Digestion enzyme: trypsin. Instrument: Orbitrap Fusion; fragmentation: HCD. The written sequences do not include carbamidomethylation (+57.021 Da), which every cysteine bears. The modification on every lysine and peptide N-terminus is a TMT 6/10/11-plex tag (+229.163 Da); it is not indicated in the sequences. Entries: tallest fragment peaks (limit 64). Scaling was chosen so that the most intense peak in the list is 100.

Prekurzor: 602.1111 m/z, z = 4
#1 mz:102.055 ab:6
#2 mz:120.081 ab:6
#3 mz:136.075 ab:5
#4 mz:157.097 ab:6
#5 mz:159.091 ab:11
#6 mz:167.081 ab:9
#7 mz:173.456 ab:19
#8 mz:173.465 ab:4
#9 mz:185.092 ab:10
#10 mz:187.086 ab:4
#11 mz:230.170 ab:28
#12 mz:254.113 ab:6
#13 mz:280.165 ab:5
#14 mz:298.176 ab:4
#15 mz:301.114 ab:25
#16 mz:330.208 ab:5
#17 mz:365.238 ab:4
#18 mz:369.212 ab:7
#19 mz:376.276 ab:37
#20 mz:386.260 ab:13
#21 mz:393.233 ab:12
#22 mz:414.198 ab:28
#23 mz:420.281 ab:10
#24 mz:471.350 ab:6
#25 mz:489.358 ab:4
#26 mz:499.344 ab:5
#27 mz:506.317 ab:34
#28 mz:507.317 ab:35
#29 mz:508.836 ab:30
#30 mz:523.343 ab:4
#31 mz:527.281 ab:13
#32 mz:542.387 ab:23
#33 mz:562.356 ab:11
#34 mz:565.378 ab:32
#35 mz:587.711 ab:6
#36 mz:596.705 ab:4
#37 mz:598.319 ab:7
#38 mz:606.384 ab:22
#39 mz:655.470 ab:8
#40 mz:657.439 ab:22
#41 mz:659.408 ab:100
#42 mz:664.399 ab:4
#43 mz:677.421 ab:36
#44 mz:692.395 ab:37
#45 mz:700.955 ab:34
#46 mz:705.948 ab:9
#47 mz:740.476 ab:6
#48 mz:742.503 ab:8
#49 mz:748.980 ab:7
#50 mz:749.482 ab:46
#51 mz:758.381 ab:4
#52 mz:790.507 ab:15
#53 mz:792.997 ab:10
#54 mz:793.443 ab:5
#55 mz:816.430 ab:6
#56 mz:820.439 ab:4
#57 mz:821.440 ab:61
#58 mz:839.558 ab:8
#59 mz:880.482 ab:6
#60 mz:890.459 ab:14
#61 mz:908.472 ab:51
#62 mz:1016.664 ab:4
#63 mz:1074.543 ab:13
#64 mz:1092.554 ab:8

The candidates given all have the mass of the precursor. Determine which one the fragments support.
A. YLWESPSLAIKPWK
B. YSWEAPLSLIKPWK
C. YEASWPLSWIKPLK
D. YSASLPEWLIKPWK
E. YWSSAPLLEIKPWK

A
Matched b and y ion counts: 17 for A, 8 for B, 3 for C, 8 for D and 8 for E.

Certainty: 99%
Assignments: y1 = 376.276 | y2 = 562.356 | y3 = 659.408 | y3²⁺ = 330.208 | y4 = 1016.664 | y4²⁺ = 508.836 | y5²⁺ = 565.378 | y7²⁺ = 657.439 | y8²⁺ = 700.955 | y9²⁺ = 749.482 | y10²⁺ = 792.997 | b1 = 393.233 | b2 = 506.317 | b3 = 692.395 | b4 = 821.440 | b5 = 908.472 | b7 = 1092.554 | y9-H2O²⁺ = 740.476 | b5-H2O = 890.459 | b7-H2O = 1074.543 | a1 = 365.238 | a3 = 664.399 | a4 = 793.443 | a5 = 880.482 | internal-SP-CO = 157.097 | internal-SP-H2O = 167.081 | internal-SP = 185.092 | internal-PSL-H2O = 280.165 | internal-PSL = 298.176 | internal-PSLA = 369.212 | internal-IK = 471.350 | internal-AIK = 542.387 | internal-LAIK = 655.470 | internal-PSLAIK = 839.558 | E immonium = 102.055 | Y immonium = 136.075 | W immonium = 159.091 | whole tag = 230.170